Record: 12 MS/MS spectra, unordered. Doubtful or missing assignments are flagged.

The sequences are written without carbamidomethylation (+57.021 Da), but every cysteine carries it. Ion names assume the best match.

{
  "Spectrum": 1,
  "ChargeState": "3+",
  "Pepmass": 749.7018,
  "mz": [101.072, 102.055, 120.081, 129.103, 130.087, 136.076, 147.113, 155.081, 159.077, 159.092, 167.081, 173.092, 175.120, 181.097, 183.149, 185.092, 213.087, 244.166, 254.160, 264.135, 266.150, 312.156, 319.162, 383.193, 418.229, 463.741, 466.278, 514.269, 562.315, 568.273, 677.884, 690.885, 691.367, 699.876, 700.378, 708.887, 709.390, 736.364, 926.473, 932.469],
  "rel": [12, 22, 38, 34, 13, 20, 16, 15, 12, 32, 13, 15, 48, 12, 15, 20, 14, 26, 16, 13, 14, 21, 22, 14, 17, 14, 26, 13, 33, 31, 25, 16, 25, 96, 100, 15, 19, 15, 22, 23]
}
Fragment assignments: y1 +K = 147.11, y3 +GD = 319.16, y4 +V = 418.23, y9 = 932.47, b3 +[-17.0265]-QSL = 312.16, b4 +A = 383.19, b6 +NA = 568.27, y1-H2O = 129.10, y1-NH3 = 130.09, b8-H3PO4 = 736.36, Q immonium = 101.07, E immonium = 102.06
Best match: [-17.0265]-QSLANAS[+79.9663]VPSLALGTQEVVGDK
Match confidence: low
Could also be: [-17.0265]-QSLANASVPS[+79.9663]LALGTQEVVGDK (very low)
Source protein: Tuberous sclerosis 1 (NCU08331, V5IMF2); Residues: 542-563; Observed mass: 2246.084 Da

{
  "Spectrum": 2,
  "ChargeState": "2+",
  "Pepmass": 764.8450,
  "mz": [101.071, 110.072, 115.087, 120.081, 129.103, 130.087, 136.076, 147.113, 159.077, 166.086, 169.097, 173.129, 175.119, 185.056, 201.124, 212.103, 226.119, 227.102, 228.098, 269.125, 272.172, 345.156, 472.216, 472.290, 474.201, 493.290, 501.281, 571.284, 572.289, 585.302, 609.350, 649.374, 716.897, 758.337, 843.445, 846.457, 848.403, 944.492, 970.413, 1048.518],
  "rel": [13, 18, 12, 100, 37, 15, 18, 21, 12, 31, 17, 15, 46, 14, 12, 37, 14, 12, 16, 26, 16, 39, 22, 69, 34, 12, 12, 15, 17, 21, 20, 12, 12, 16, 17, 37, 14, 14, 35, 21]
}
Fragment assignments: y1 +R = 175.12, y4 +PLS = 472.29, y5 +H = 609.35, y7 +SF = 843.45, y8 +T = 944.49, b2 +AS = 159.08, H immonium = 110.07, F immonium = 120.08
Best match: AST[+79.9663]GSTTSFHPLSR
Match confidence: very low
Could also be: ASTGST[+79.9663]TSFHPLSR (very low); ASTGS[+79.9663]TTSFHPLSR (very low)
Source protein: GTPase activating protein Sar1 (NCU06122, Q7S5G6); Residues: 11-24; Observed mass: 1527.675 Da

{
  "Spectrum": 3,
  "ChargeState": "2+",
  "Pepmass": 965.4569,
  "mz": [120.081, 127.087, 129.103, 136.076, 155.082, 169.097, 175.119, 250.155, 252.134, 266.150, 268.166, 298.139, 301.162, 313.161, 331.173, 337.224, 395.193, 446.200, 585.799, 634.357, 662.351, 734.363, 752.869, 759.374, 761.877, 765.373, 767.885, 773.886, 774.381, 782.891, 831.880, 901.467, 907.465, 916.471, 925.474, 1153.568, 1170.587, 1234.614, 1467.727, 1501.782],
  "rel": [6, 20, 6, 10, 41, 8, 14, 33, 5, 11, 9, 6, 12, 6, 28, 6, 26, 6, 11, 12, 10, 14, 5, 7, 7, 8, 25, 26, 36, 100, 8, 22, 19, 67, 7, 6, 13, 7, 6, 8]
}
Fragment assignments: y1 +R = 175.12, y14(2+) = 831.88, b2 +GP = 155.08, b3 +L = 268.17, b7 = 662.35, b14 = 1501.78, y3-H3PO4 = 331.17, y4-H3PO4 = 446.20, y10-H3PO4 = 1170.59, y10-H3PO4(2+) = 585.80, y13-H3PO4 = 1467.73, y13-H3PO4(2+) = 734.36, y14-H3PO4(2+) = 782.89, b3-H2O = 250.16, a2 = 127.09, a7 = 634.36, precursor-H3PO4(2+) = 916.47, internal PA = 169.10, internal PPA = 266.15, internal PAE = 298.14, internal PPAE = 395.19
Best match: GPLPPAEPTEQIRDSS[+79.9663]R
Match confidence: low
Could also be: GPLPPAEPTEQIRDS[+79.9663]SR (low)
Source protein: Translation initiation factor 4B (NCU00457, Q7RXY7); Residues: 221-237; Observed mass: 1928.899 Da

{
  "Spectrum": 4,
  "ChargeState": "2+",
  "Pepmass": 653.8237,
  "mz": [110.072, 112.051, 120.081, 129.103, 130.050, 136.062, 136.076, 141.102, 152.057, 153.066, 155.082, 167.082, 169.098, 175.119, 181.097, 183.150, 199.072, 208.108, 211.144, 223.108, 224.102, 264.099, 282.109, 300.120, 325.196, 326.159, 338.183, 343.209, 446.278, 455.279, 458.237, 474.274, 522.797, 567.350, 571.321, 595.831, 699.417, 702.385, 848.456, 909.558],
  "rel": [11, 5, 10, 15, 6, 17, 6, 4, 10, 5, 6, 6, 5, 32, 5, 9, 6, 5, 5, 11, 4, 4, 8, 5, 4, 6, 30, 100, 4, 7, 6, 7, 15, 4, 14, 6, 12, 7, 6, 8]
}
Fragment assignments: y1 +R = 175.12, y3 +PA = 343.21, y4 +D = 458.24, y5 +I = 571.32, y6 +K = 699.42, y8 +PL = 909.56, y8(2+) = 455.28, b1 +[+42.0106]-S = 130.05, y3-H2O = 325.20, y8-H2O(2+) = 446.28, b2-H2O = 199.07, b3-H3PO4 = 300.12, internal PA-CO = 141.10, internal PA = 169.10, internal PL-CO = 183.15, internal PL = 211.14, internal PLKID = 567.35
Best match: [+42.0106]-SST[+79.9663]PLKIDPAR
Match confidence: low
Could also be: [+42.0106]-SS[+79.9663]TPLKIDPAR (low); [+42.0106]-S[+79.9663]STPLKIDPAR (very low)
Source protein: Pyridoxal phosphate homeostasis protein (NCU03579, Q1K4S7); Residues: 2-12; Observed mass: 1305.633 Da

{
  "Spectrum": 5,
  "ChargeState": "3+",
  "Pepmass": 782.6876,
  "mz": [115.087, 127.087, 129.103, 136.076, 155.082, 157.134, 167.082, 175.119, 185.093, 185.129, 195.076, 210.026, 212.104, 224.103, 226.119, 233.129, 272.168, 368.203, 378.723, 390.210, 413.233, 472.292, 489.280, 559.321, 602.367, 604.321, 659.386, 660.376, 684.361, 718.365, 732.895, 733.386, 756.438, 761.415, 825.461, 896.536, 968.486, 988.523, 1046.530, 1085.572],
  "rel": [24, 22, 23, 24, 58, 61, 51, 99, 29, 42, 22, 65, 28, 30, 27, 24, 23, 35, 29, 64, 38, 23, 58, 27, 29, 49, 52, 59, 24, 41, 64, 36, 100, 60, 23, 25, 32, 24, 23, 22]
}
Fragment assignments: y1 +R = 175.12, y4 +PVT = 472.29, y5 +S = 559.32, y7 +TT = 761.42, y10 +PGM = 1046.53, b3-H3PO4 = 368.20, internal GPG = 212.10
Best match: RQT[+79.9663]GM[+15.9949]GALGSTSGPGMTTSPVTR
Match confidence: low
Could also be: RQTGM[+15.9949]GALGS[+79.9663]TSGPGMTTSPVTR (very low); RQTGM[+15.9949]GALGSTS[+79.9663]GPGMTTSPVTR (very low); RQTGM[+15.9949]GALGST[+79.9663]SGPGMTTSPVTR (very low)
Source protein: phosphoinositide 5-phosphatase (NCU03298, Q7SEP4); Residues: 1129-1151; Observed mass: 2345.041 Da

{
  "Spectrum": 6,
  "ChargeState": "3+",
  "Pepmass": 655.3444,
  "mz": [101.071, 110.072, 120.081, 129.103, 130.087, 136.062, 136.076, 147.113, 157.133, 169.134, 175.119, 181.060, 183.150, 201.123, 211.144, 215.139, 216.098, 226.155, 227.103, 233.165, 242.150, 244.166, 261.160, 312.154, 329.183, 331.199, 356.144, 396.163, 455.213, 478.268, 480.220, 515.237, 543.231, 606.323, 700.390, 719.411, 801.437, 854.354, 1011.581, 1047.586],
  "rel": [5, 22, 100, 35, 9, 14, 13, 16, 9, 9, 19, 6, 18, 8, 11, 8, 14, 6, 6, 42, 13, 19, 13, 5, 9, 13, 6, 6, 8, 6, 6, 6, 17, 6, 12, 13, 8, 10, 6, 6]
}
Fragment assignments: y1 +K = 147.11, y6 = 700.39, y7 +T = 801.44, y9 +PL = 1011.58, b5 = 396.16, b6 +F = 543.23, y1-H2O = 129.10, y1-NH3 = 130.09, a6 = 515.24, internal PVD = 312.15, internal PEE = 356.14, internal PEEV = 455.21, H immonium = 110.07, F immonium = 120.08
Best match: SGGHGFPVDVPLTPEEVVK
Match confidence: fairly high
Intensity explained: 46%; Backbone bonds with an ion: 6 of 18; Source protein: Peroxisomal hydratase-dehydrogenase-epimerase (fox-2, Q01373); Residues: 548-566; Observed mass: 1963.011 Da; Residues whose order the peaks leave open: S1-G5, P7-V10, P11-L12, P14-V18

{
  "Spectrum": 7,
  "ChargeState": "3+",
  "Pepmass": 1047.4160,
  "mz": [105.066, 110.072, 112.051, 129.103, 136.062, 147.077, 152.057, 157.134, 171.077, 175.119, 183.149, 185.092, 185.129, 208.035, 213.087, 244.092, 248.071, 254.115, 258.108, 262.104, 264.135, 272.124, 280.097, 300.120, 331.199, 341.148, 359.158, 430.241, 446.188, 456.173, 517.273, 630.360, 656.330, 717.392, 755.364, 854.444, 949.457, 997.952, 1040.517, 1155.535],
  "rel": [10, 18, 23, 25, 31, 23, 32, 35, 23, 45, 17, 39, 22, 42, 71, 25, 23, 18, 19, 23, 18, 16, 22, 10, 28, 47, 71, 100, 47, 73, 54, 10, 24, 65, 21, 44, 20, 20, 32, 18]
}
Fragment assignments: y1 +R = 175.12, y4 +PGT = 430.24, y5 +S = 517.27, y6 +L = 630.36, y7 +S = 717.39, y8 +H = 854.44, y10 +GE = 1040.52, y11 +D = 1155.54, b2 +IA = 185.13, a2 = 157.13, internal PDQ = 341.15, internal PDQD = 456.17, H immonium = 110.07
Best match: IAPDQDSTSADEDTS[+79.9663]ENEDGEHSLSPGTR
Match confidence: very low
Could also be: IAPDQDS[+79.9663]TSADEDTSENEDGEHSLSPGTR (very low); IAPDQDSTS[+79.9663]ADEDTSENEDGEHSLSPGTR (very low); IAPDQDSTSADEDT[+79.9663]SENEDGEHSLSPGTR (very low)
Observed mass: 3139.226 Da

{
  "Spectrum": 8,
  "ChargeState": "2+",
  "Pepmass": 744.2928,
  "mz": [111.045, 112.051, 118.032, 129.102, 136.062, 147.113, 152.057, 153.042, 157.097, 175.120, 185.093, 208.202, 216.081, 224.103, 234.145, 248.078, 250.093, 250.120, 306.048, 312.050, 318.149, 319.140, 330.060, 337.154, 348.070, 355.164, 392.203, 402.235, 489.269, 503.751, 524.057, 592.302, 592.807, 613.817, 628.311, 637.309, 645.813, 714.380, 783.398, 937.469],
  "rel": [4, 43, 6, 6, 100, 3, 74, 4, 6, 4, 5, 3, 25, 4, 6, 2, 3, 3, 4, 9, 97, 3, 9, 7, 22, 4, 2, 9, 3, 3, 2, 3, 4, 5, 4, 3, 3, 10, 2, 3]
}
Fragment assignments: y1 +K = 147.11, y2 +S = 234.15, y4 +PA = 402.24, y5 +S = 489.27, y8 +PGA = 714.38, b2 +SP = 185.09, y1-H2O = 129.10, y9-H3PO4 = 783.40, y9-H3PO4(2+) = 392.20, y11-H3PO4 = 937.47, b4-H3PO4 = 355.16, a2 = 157.10
Best match: SPTS[+79.9663]PGS[+79.9663]PGASPASK
Match confidence: low
Could also be: SPT[+79.9663]SPGS[+79.9663]PGASPASK (very low); S[+79.9663]PTSPGS[+79.9663]PGASPASK (very low)
Source protein: Uncharacterized protein (NCU01283, V5IMD1); Residues: 42-56; Observed mass: 1486.571 Da

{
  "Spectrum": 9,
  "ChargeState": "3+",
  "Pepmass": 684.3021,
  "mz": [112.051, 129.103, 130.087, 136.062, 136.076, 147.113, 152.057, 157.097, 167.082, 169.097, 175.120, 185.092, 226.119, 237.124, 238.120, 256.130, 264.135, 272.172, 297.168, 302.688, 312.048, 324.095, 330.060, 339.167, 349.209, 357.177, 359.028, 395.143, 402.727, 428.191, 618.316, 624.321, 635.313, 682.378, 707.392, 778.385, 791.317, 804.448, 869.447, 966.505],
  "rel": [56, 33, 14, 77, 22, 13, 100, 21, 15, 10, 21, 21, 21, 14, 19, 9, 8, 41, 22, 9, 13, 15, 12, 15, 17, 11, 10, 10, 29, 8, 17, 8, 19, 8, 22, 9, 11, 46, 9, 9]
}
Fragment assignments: y1 +K = 147.11, y3 +TT = 349.21, y7 = 707.39, y8 +P = 804.45, y8(2+) = 402.73, b2 +GV = 157.10, b3 +S[+79.9663] = 324.10, y1-NH3 = 130.09, y13-H3PO4(2+) = 624.32, b3-H3PO4 = 226.12, a2 = 129.10, internal PSA-H2O = 238.12, internal PSA = 256.13, internal TPSA = 357.18
Best match: GVS[+79.9663]PTPSATS[+79.9663]TTPSATVTTK
Match confidence: very low
Could also be: GVS[+79.9663]PT[+79.9663]PSATSTTPSATVTTK (very low); GVS[+79.9663]PTPSATSTT[+79.9663]PSATVTTK (very low); GVS[+79.9663]PTPSAT[+79.9663]STTPSATVTTK (very low)
Observed mass: 2049.884 Da

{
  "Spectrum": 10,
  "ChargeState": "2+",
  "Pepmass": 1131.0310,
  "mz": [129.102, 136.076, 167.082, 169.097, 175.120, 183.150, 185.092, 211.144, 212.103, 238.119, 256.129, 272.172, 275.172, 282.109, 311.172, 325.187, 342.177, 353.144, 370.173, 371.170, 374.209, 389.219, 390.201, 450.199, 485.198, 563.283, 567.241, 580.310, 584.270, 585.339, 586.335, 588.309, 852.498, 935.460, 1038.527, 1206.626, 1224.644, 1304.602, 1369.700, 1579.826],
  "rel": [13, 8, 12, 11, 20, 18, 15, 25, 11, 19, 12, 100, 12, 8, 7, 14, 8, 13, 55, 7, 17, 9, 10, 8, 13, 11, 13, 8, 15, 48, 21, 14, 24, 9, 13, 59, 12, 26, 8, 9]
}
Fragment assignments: y1 +R = 175.12, y2 +P = 272.17, y13 = 1304.60, b6 = 584.27, y11-H3PO4 = 1038.53, y13-H3PO4 = 1206.63, y14-H3PO4 = 1369.70, y16-H3PO4 = 1579.83, b6-NH3 = 567.24, internal PSA-H2O = 238.12, internal PSA = 256.13, internal NPL = 325.19, internal PSAN = 370.17, internal PLY = 374.21, internal PSANPL = 580.31, Y immonium = 136.08
Best match: VDPSANPLYPAPLNTGGSGT[+79.9663]PR
Match confidence: medium
Could also be: VDPSANPLYPAPLNTGGS[+79.9663]GTPR (very low); VDPSANPLYPAPLNT[+79.9663]GGSGTPR (very low)
Source protein: Cytochrome b561 domain-containing protein (NCU15832, U9W8S9); Residues: 764-785; Observed mass: 2260.047 Da

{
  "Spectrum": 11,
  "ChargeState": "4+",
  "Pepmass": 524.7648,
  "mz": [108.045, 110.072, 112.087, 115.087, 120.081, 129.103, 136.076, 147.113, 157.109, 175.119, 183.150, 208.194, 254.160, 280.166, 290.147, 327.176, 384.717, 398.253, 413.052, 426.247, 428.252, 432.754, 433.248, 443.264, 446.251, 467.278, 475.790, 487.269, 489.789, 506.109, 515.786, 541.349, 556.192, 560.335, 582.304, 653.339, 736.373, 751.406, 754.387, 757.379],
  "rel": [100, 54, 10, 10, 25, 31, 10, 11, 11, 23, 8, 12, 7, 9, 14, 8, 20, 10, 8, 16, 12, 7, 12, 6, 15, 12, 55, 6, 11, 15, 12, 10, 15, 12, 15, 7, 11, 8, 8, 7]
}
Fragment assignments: y1 +K = 147.11, y4 +PAQ = 443.26, b5 = 467.28, b6 +D = 582.30, b7 +A = 653.34, b7(2+) = 327.18, b8 +T = 754.39, y1-H2O = 129.10, y9-H3PO4(2+) = 487.27, b8-H2O = 736.37, a2 = 115.09, H immonium = 110.07, R-NH3 immonium = 112.09
Best match: AARPADATISAPGRHT[+79.9663]PAQK
Match confidence: fairly high
Could also be: AARPADATIS[+79.9663]APGRHTPAQK (very low)
Intensity explained: 29%; Backbone bonds with an ion: 6 of 19; Source protein: Uncharacterized protein (NCU09898, Q7S201); Residues: 9-28; Observed mass: 2095.030 Da; Residues whose order the peaks leave open: A1-A5, I9-T16, P17-Q19

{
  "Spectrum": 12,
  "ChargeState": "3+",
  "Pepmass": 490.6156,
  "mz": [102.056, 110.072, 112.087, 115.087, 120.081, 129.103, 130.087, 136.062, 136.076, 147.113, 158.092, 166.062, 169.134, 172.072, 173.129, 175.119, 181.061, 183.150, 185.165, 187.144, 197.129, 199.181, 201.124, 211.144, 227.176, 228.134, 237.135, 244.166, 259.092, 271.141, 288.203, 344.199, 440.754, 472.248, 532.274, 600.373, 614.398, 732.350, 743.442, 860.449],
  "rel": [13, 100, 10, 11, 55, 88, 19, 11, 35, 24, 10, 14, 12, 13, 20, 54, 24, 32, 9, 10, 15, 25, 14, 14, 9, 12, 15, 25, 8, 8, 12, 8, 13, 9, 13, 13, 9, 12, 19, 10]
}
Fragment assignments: y1 +R = 175.12, y6 = 732.35, y7 +K = 860.45, b2 +LL = 227.18, y1-NH3 = 158.09, a2 = 199.18, E immonium = 102.06, R-NH3 immonium = 112.09
Best match: LLVGNLKEEEVAR
Match confidence: fairly high
Intensity explained: 17%; Backbone bonds with an ion: 4 of 12; Source protein: Valine--tRNA ligase, mitochondrial (cyt-20, P28350); Residues: 719-731; Observed mass: 1468.825 Da; Residues whose order the peaks leave open: V3-L6, E8-A12

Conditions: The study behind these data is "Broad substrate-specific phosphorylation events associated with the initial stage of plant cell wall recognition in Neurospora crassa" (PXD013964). The specimen is from Neurospora crassa. Proteins were subjected to digestion with trypsin. Measurements were performed with Q Exactive as the instrument.